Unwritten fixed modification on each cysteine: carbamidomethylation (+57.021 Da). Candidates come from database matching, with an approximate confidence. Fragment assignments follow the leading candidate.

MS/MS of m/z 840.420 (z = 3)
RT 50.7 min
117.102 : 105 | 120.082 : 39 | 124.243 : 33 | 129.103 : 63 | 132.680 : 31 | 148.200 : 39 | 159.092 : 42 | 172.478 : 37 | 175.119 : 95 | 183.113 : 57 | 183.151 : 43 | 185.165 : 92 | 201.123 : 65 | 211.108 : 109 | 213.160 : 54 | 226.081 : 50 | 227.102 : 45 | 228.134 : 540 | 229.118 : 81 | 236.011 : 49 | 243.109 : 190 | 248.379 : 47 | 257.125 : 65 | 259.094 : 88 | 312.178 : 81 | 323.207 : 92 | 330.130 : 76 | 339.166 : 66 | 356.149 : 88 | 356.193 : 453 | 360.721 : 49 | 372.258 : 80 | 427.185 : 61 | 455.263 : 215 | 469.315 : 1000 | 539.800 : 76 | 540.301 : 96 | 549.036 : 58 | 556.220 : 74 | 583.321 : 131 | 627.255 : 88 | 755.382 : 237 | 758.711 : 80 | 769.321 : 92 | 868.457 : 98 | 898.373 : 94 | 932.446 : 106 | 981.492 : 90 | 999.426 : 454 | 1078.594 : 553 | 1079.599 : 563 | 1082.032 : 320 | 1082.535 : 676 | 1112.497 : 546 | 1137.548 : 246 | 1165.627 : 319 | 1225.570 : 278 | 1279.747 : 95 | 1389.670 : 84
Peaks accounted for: 175.119 y1, 312.178 y2, 755.382 y6, 868.457 y7, 1078.594 y9, 539.800 y9 2+, 1165.627 y10, 583.321 y10 2+, 1082.032 y19 2+, 228.134 b2, 356.193 b3, 1137.548 y20-NH3 2+, 211.108 b2-NH3, 339.166 b3-NH3, 330.130 int EEA, 427.185 int PEEA, 540.301 y9 2+ isotope, 1079.599 y9 isotope, 1082.535 y19 2+ isotope
Top candidate: VQQPEEAEAEELSPLLSNELHR isolated at M+1 (0.90)
Chemical formula: C107H172N30O40
Matched intensity: 49%
From protein: Solute carrier family 38 member 6 (SLC38A6, Q8IZM9)
Position in protein: 18-39
Precursor neutral mass: 2518.238 Da (M+1 peak)

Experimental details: Sample source (organism): Homo sapiens. Fragmented using HCD.